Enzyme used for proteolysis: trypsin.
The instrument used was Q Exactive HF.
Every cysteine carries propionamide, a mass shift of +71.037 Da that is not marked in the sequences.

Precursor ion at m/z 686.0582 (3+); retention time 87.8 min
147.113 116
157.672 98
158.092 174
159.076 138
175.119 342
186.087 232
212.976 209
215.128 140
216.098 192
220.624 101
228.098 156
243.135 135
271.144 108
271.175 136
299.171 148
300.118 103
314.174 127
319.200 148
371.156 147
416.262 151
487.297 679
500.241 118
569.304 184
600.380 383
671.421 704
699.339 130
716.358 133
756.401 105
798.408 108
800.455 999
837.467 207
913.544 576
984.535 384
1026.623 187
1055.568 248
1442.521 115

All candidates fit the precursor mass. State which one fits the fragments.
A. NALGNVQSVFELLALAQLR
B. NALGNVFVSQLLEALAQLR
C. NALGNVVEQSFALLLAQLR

B - NALGNVFVSQLLEALAQLR. The b and y ions that match come to 9 for A, 11 for B and 7 for C.

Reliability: very high
Explained peaks: 158.092 = a2, 175.119 = y1, 186.087 = b2, 216.098 = internal SQ, 243.135 = internal LE, 271.175 = a3, 299.171 = b3, 416.262 = y3, 487.297 = y4, 569.304 = b6, 600.380 = y5, 671.421 = y6, 699.339 = b7-NH3, 798.408 = b8-NH3, 800.455 = y7, 913.544 = y8, 1026.623 = y9